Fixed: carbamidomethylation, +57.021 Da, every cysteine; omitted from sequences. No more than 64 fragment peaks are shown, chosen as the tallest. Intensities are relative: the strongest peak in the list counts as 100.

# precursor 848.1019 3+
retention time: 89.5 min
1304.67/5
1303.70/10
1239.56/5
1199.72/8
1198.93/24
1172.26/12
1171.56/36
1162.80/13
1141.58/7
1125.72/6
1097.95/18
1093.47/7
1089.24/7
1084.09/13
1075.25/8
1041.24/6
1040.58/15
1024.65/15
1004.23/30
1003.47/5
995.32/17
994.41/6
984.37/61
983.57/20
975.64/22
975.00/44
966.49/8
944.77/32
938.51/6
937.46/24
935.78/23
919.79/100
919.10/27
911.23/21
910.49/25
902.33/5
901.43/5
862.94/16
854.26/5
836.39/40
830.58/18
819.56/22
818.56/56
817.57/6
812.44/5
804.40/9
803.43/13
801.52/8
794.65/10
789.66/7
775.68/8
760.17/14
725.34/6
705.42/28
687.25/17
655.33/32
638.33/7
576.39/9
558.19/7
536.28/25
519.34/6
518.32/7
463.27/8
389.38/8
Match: VTFDIEPYK[+6.0201]PINTSLYLCDNK[+6.0201] [probable, 90%]
Theoretical neutral mass: 2541.2864 Da
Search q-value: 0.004
Precursor neutral mass: 2541.284 Da
Ion assignments: {"b4": 463.27, "b5": 576.39, "y5-NH3": 638.33, "y5": 655.33, "b6-H2O": 687.25, "b6": 705.42, "y13++": 789.66, "y6-NH3": 801.52, "y6": 818.56, "y6 13C": 819.56, "b15++": 862.94, "y15++": 919.79, "b16-H2O++": 935.78, "a8": 937.46, "b16++": 944.77, "y16++": 984.37, "y17++": 1040.58, "y18-H2O++": 1089.24, "y18++": 1097.95, "y19-H2O++": 1162.80, "y19++": 1171.56}

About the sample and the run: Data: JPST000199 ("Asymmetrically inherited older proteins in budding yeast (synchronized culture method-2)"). In terms of species, the sample is from Saccharomyces cerevisiae. Recorded for this sample: run type: fraction series; material: daughter cells; time: one synchronized cell cycle from virgin G1 cells; fraction: 5. The proteins had been digested by trypsin. Spectrometer: LTQ Orbitrap. Fragment m/z values are accurate only to about 0.5.